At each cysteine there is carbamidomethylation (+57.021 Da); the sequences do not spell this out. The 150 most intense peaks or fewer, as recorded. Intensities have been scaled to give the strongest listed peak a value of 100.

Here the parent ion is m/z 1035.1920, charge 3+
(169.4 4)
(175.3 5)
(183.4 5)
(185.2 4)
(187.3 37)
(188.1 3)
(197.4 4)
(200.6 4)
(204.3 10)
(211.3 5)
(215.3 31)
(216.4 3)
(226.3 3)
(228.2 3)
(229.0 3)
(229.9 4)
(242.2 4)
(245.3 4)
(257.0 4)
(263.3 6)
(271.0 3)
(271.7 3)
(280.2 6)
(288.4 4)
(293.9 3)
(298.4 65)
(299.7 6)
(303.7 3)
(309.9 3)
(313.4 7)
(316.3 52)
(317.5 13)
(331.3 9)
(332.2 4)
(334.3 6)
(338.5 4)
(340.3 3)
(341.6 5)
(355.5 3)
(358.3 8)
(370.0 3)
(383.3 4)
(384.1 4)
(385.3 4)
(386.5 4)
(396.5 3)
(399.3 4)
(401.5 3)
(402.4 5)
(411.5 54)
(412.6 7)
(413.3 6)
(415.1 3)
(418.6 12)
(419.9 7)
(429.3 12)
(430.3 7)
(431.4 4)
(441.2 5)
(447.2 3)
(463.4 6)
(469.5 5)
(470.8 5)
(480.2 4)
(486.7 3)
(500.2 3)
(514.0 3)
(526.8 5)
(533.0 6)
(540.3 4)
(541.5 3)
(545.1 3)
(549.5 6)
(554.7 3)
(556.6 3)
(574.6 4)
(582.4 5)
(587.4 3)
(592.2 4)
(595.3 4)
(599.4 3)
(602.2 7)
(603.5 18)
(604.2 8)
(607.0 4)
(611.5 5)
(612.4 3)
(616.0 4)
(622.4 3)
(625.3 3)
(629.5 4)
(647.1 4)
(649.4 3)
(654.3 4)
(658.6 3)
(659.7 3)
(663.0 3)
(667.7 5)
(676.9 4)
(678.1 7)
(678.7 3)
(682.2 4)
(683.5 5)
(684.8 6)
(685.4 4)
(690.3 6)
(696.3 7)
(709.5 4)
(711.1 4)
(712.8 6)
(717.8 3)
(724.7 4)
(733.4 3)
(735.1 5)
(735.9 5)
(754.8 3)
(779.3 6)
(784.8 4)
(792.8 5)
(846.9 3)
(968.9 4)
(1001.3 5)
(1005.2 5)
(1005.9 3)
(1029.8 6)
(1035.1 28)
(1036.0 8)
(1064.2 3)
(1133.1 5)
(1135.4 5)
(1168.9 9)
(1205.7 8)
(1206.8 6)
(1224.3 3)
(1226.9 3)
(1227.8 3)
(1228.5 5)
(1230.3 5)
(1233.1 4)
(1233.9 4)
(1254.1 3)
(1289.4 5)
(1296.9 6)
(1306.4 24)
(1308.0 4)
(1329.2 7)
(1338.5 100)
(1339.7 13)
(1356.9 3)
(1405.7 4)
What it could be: {"DVTLPLEAERPLVTDM[+15.9949]TPSLETEMTLGK selected as M+1": 0.75}
Measured neutral mass: 3102.554 Da (M+1 peak)
Fragment assignments:
298.4: b3-H2O
411.5: b4-H2O or b8-H2O++
316.3: b3
187.3: a2
215.3: b2
603.5: y11++
429.3: b4
418.6: y4
204.3: y2
1205.7: y11
1206.8: y11 13C
549.5: y5

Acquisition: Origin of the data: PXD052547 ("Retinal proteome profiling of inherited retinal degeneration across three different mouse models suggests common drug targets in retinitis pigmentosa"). Derived from Mus musculus. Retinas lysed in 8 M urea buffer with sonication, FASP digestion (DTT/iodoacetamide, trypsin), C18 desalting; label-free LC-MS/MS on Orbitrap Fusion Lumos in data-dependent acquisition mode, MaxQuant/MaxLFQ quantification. Recorded for this sample: material: retina; genotype: RhoP23H/WT heterozygous; health: retinitis pigmentosa model (autosomal dominant). The protein sample was treated with trypsin for digestion. Mass spectrometer Orbitrap Fusion Lumos, fragmentation HCD. Fragment tolerance: 0.5 m/z.